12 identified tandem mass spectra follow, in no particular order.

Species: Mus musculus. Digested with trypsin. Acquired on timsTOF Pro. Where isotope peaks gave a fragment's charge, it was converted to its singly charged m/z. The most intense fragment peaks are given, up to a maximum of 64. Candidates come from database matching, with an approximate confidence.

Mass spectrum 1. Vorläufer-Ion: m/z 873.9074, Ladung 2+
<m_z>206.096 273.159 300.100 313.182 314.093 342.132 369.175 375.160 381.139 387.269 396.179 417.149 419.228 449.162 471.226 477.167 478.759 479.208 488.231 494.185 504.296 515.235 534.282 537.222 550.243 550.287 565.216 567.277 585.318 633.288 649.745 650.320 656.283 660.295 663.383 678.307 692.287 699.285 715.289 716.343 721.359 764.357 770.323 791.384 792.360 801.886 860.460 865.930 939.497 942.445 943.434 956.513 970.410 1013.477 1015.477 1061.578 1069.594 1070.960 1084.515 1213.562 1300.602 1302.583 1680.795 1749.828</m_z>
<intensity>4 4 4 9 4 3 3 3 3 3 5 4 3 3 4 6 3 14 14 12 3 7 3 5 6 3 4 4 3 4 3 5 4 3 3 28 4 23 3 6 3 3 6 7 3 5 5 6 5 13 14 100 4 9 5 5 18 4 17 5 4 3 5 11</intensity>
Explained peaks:
ion	m/z
y4	488.231
y6	716.343
y8	942.445
y9	1013.477
y10	1084.515
y11	1213.562
y12	1300.602
Candidates: {"FGIESEAAPEDIEDPK": 0.90}
Theoretical neutral mass: 1745.7996 Da | Neutral mass: 1745.800 Da

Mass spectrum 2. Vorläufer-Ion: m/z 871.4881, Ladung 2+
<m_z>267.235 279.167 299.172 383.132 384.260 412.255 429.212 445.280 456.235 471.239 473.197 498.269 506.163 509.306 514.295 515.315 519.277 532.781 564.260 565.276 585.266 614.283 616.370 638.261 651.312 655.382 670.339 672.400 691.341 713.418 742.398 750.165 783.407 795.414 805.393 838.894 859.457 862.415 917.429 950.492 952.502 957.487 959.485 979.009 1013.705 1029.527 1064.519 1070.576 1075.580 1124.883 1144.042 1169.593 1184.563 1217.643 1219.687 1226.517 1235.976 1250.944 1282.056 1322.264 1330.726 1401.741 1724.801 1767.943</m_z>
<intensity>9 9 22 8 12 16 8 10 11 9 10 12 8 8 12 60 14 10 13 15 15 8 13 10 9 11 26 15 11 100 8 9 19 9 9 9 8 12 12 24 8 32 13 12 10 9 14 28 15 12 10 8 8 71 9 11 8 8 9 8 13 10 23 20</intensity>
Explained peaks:
ion	m/z
y5	515.315
y6	616.370
y7	713.418
y9	957.487
y10	1070.576
y11	1217.643
y12	1330.726
y13	1401.741
b4	412.255
b6	672.400
b6-NH3	655.382
a4	384.260
internal LNA	299.172
internal ALFI	445.280
Candidates: {"LLNALFIEDPTPTGLK": 0.99}
Theoretical neutral mass: 1740.9662 Da | Neutral mass: 1740.962 Da

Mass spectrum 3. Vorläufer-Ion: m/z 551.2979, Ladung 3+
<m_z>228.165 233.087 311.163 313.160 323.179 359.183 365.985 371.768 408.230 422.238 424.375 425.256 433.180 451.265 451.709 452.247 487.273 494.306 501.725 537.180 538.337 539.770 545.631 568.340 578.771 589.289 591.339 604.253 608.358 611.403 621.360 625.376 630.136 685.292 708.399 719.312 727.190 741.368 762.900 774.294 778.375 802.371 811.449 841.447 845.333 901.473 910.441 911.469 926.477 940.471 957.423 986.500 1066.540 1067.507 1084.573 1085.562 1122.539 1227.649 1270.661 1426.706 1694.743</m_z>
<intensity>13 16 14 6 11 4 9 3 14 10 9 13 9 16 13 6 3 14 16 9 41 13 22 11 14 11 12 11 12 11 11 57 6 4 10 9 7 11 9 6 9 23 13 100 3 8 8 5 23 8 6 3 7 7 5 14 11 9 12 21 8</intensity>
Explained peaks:
ion	m/z
y3	425.256
y4	538.337
y5	625.376
y6	811.449
y7	926.477
y9	1084.573
y11	1270.661
b6	568.340
b9	841.447
b12	1227.649
y3-NH3	408.230
y5-NH3	608.358
y9-H2O	1066.540
y9-NH3	1067.507
b5-H2O	451.265
b5-NH3	452.247
b7-H2O	621.360
b8-H2O	708.399
precursor-NH3^3	545.631
Candidates: {"KPGVSVASDWSIHLR": 0.99}
Theoretical neutral mass: 1650.8842 Da | Neutral mass: 1650.872 Da

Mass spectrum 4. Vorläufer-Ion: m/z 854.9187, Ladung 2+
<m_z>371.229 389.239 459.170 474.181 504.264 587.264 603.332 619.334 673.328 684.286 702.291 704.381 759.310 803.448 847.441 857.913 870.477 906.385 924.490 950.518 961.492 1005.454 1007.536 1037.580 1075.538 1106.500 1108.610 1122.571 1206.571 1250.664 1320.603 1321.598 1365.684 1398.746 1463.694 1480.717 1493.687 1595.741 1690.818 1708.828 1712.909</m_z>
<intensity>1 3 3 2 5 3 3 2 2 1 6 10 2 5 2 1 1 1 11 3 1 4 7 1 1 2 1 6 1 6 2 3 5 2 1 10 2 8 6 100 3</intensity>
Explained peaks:
ion	m/z
y3	389.239
y4	504.264
y5	603.332
y6	704.381
y7	803.448
y8	950.518
y9	1007.536
y10	1122.571
y11	1250.664
y12	1365.684
y13	1480.717
y14	1595.741
b4	459.170
b5	587.264
b6	702.291
b7	759.310
b8	906.385
b9	1005.454
b10	1106.500
b12	1320.603
y3-H2O	371.229
y13-NH3	1463.694
b6-H2O	684.286
precursor	1708.828
internal DDDK	474.181
b12 isotope	1321.598
Candidates: {"IDDDKDGFVTVDELK": 0.99}
Theoretical neutral mass: 1707.8203 Da | Neutral mass: 1707.823 Da

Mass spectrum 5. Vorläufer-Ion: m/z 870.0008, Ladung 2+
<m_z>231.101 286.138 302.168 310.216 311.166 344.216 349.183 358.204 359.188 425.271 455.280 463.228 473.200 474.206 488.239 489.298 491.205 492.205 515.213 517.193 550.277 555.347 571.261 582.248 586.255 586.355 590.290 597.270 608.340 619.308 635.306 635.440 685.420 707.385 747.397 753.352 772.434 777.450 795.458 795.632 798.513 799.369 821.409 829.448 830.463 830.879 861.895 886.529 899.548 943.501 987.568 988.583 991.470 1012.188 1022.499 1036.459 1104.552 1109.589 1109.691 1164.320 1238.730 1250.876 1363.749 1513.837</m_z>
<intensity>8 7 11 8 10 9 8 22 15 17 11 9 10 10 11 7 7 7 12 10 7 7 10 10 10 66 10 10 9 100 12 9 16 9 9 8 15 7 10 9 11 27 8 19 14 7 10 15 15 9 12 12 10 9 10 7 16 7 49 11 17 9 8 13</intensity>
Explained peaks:
ion	m/z
y5	619.308
y9	991.470
y10	1104.552
y13^2	707.385
b6	635.440
Candidates: {"LIVPVLLDASVPPYDK": 0.90}
Theoretical neutral mass: 1737.9917 Da | Neutral mass: 1737.987 Da

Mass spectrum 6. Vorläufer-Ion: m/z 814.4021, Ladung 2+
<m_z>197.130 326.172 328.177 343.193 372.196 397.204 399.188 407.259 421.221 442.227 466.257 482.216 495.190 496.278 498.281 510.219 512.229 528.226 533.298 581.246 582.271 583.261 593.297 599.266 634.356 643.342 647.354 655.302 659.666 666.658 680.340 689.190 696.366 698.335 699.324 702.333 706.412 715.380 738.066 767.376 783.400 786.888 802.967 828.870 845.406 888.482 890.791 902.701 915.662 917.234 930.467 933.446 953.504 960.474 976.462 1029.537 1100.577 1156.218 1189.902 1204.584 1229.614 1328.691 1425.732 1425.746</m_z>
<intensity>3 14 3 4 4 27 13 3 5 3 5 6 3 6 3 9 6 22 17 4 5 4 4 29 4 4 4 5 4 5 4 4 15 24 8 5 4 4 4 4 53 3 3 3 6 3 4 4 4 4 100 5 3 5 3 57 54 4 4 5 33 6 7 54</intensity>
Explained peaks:
ion	m/z
y5	533.298
y6	696.366
y7	783.400
y8	930.467
y9	1029.537
y10	1100.577
y11	1229.614
y12	1328.691
y13	1425.732
b4	399.188
b5	528.226
b6	599.266
b7	698.335
b8	845.406
b5-H2O	510.219
internal PV	197.130
internal PVE	326.172
internal PVEA	397.204
internal PVEAV	496.278
internal PVEAVF	643.342
Candidates: {"DSPVEAVFSYLTGSR": 0.99}
Theoretical neutral mass: 1626.7890 Da | Neutral mass: 1626.790 Da

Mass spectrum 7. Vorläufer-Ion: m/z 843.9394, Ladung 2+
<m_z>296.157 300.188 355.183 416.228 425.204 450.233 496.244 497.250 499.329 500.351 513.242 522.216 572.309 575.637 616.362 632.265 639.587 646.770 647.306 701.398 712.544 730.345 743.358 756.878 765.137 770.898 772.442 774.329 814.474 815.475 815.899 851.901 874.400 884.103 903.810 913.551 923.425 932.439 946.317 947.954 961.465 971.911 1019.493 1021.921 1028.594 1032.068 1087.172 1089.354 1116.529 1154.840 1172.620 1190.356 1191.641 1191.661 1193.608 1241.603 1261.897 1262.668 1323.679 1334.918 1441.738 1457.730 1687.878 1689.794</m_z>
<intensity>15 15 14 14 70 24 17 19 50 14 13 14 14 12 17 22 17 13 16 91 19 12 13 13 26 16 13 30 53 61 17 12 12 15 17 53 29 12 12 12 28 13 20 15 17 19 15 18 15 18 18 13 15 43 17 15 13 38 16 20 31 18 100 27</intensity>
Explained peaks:
ion	m/z
y4	499.329
y6	701.398
y7	814.474
y8	913.551
y10	1191.641
y11	1262.668
b3	296.157
b4	425.204
b5	496.244
b7	774.329
b14^2	756.878
Candidates: {"[Gln->pyro-Glu]-QIAEAYDVLSDPVKR": 0.99}
Theoretical neutral mass: 1685.8625 Da | Neutral mass: 1685.864 Da

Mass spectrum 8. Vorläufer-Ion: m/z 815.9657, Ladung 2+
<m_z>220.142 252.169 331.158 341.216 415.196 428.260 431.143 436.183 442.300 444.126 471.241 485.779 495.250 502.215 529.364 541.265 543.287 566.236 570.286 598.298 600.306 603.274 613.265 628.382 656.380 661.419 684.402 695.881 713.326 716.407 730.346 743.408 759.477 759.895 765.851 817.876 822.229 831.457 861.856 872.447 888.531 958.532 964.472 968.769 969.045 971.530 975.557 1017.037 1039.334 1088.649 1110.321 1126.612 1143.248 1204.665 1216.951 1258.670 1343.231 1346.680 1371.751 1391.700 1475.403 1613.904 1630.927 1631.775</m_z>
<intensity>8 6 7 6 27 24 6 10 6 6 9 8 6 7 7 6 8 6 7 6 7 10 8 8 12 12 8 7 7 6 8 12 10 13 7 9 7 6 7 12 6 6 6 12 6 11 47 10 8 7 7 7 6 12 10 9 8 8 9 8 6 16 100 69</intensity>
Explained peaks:
ion	m/z
y5	529.364
y7	759.477
y8	888.531
y9	975.557
y10	1088.649
b3	428.260
b4	543.287
b5	656.380
b6	743.408
b7	872.447
b8	971.530
b11	1258.670
b12	1371.751
y9-NH3	958.532
a5	628.382
precursor	1630.927
internal LWD	415.196
Candidates: {"KLWDISEVMVGILK": 0.99}
Theoretical neutral mass: 1629.9164 Da | Neutral mass: 1629.917 Da

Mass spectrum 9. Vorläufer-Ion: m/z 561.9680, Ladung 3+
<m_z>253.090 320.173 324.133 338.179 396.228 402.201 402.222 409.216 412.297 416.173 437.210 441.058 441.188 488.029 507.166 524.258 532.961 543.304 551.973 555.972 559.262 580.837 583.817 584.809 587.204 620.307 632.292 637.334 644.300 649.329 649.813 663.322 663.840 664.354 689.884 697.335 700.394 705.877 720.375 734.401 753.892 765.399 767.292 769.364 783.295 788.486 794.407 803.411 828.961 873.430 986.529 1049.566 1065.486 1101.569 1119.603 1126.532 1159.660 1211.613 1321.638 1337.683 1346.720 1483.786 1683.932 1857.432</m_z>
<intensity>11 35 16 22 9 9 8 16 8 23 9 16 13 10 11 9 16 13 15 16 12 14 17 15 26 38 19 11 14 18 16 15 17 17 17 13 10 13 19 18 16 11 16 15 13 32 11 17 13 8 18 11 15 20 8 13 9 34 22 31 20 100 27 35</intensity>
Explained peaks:
ion	m/z
y6	788.486
y9^2	580.837
y11	1346.720
y12	1483.786
y13^3	532.961
b3	338.179
b6	637.334
b11^2	663.322
b3-H2O	320.173
precursor-H2O^3	555.972
internal IRC[Carbamidomethyl]L	543.304
Candidates: {"SIHDALC[Carbamidomethyl]VIRC[Carbamidomethyl]LVK": 0.90}
Theoretical neutral mass: 1682.8960 Da | Neutral mass: 1682.882 Da

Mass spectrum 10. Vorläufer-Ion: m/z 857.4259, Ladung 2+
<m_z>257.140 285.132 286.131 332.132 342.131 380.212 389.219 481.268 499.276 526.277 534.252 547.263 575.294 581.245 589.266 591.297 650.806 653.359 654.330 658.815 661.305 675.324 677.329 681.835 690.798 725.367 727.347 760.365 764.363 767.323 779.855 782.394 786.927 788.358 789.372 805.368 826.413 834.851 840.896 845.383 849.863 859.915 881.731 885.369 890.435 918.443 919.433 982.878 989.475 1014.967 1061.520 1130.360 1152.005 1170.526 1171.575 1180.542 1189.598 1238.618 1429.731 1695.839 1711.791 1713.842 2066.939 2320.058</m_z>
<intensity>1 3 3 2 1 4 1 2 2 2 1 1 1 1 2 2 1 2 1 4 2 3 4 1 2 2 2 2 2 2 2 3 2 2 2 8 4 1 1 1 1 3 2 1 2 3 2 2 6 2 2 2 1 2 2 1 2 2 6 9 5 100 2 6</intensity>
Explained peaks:
ion	m/z
y4	547.263
y5	661.305
y6	760.365
y8	989.475
y11^2	658.815
b2	285.132
b4	526.277
b5	654.330
b6	725.367
b7	826.413
b11	1238.618
b10-H2O^2	575.294
a2	257.140
precursor	1713.842
Candidates: {"HFLQQATQVNAWDR": 0.99}
Theoretical neutral mass: 1712.8383 Da | Neutral mass: 1712.837 Da

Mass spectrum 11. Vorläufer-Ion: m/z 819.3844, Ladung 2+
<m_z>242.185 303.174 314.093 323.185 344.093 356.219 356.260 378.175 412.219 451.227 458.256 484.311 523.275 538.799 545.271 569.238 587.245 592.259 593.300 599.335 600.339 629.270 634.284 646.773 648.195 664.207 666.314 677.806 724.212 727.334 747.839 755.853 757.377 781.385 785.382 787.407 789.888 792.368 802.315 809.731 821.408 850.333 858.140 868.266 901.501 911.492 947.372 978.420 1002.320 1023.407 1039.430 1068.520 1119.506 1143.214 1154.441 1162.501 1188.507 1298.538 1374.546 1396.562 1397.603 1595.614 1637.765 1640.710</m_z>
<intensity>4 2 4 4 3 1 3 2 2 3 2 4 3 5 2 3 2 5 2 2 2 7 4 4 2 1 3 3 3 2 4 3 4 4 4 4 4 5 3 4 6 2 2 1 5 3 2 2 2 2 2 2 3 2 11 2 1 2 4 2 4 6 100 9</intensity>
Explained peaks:
ion	m/z
y7	792.368
y9	1039.430
y10	1154.441
y12	1396.562
b2	242.185
b4	484.311
b5	599.335
b10	1162.501
y4-H2O	458.256
precursor	1637.765
Candidates: {"KIIEDC[Carbamidomethyl]SNSDETVK": 0.90}
Theoretical neutral mass: 1636.7614 Da | Neutral mass: 1636.754 Da

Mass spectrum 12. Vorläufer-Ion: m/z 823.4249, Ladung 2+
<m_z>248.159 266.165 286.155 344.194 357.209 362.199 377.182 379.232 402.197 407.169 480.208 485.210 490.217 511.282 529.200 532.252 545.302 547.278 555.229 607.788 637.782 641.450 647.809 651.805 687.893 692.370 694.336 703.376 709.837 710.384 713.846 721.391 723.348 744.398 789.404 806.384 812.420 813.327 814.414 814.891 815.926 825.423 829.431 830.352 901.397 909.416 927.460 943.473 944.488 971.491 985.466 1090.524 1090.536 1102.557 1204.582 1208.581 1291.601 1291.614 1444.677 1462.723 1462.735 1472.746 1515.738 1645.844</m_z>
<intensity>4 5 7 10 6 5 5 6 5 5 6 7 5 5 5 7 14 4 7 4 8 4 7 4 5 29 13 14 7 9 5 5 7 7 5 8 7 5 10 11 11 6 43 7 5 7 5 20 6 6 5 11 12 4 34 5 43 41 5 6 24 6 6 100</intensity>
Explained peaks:
ion	m/z
y4	545.302
y5	692.370
y6	829.431
y7	943.473
y8	1090.536
y9	1204.582
y10	1291.614
b7	703.376
y11-NH3^2	694.336
precursor-H2O^2	814.414
precursor	1645.844
Candidates: {"ALGISNFNHFQIER": 0.99}
Theoretical neutral mass: 1644.8372 Da | Neutral mass: 1644.835 Da